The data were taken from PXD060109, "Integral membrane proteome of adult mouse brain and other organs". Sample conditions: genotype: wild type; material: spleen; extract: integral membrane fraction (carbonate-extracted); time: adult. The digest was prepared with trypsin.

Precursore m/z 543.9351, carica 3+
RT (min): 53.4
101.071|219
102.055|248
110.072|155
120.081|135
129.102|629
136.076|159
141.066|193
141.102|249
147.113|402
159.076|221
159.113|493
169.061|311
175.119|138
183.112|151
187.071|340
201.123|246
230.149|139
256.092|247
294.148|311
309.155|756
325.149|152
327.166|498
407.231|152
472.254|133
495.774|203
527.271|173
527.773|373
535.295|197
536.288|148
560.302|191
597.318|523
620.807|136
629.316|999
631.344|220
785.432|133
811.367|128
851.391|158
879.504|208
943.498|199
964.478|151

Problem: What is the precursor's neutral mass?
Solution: 1628.783 Da, where the mass equals 3 times (m/z − 1.00728).

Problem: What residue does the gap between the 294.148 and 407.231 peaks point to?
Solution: The spacing comes out at 113.083. That corresponds to leucine or isoleucine (L/I), residue mass 113.084.

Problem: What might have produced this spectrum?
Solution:
* EGSVGEQGTHLQLM(+15.99)K - 99%

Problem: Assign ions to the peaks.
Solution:
147.11 y1
294.15 y2
407.23 y3
535.30 y4
785.43 y6
943.50 y8
472.25 y8++
536.29 y9++
629.32 y11++
187.07 b2
129.10 y1-H2O
230.15 y2-CH4SO
631.34 y5-NH3
879.50 y8-CH4SO
527.77 y9-NH3++
597.32 y11-CH4SO++
620.81 y11-NH3++
169.06 b2-H2O
256.09 b3-H2O
102.06 a1
159.08 a2
101.07 Imm-Q
110.07 Imm-H

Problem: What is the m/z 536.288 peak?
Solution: At m/z 536.288 the ion is y9++, which denotes the last 9 residues (QGTHLQLMK), charge 2+.

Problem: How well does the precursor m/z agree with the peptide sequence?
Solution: Expected m/z 543.9349; deviation +0.4 ppm.

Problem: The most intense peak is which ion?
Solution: m/z 629.316, ion y11++, the last 11 residues (GEQGTHLQLMK), charge 2+.